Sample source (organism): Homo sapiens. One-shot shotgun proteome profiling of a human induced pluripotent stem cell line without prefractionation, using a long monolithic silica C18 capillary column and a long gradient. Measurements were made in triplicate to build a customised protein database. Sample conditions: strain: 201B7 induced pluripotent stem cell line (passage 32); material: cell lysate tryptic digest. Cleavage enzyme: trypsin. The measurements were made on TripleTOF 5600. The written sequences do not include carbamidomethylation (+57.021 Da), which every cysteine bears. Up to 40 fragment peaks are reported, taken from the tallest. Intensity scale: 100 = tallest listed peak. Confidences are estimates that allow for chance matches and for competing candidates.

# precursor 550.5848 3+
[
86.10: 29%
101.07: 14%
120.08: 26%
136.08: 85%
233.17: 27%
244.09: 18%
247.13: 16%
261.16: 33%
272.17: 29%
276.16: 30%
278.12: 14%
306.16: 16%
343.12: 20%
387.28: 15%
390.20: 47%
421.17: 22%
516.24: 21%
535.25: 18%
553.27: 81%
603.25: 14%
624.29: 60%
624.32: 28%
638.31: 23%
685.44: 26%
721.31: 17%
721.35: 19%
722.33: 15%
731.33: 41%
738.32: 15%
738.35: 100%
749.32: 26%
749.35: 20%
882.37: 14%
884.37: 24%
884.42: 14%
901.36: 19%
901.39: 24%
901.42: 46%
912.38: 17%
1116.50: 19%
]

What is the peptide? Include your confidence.
1) IFGTDSQYNAYNEK: 99%

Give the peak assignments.
86.10 [immonium L/I], 101.07 [immonium Q], 120.08 [immonium F], 136.08 [immonium Y], 233.17 [a2+], 261.16 [b2+], 276.16 [y2+], 278.12 [int. YN], 390.20 [y3+], 421.17 [int. FGTD], 516.24 [b5-H2O+], 535.25 [y4-H2O+], 553.27 [y4+], 624.29 [y5+], 721.31 [y6-NH3+], 731.33 [b7-H2O+], 738.35 [y6+], 749.35 [b7+], 884.37 [y7-NH3+], 901.39 [y7+], 1116.50 [y9+]